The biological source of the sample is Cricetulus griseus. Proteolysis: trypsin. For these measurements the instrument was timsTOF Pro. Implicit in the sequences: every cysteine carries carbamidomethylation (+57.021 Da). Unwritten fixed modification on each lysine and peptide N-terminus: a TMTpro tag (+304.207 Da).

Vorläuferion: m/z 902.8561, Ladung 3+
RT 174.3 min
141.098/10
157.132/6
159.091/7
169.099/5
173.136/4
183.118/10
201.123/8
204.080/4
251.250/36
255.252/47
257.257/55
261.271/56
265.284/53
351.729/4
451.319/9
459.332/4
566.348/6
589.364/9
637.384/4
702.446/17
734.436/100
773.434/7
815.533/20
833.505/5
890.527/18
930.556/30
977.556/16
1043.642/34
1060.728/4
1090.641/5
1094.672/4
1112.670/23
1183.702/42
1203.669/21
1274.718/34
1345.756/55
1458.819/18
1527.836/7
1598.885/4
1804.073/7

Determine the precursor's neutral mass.
2705.546 Da = 3 × (m/z − 1.00728).

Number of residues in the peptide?
Number of residues: 21.

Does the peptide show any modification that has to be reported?
Negative.

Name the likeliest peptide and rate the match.
IGNILDLCAALSALSGVPADK, 90%

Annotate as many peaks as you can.
y1 (451.32) | y2 (566.35) | y3 (637.38) | y4 (734.44) | y5 (833.51) | y6 (890.53) | y7 (977.56) | y8 (1090.64) | b3 (589.36) | b4 (702.45) | b5 (815.53) | b6 (930.56) | b7 (1043.64) | b8 (1203.67) | b9 (1274.72) | b10 (1345.76) | b11 (1458.82) | b12-H2O (1527.84) | b13-H2O (1598.89) | internal PA (169.10) | internal LS (201.12)

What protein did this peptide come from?
Ubiquitin carboxyl-terminal hydrolase (Usp15, A0A061IRA2), residues 499 to 519.

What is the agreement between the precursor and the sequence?
Error +6.7 ppm vs. calculated m/z 902.8500.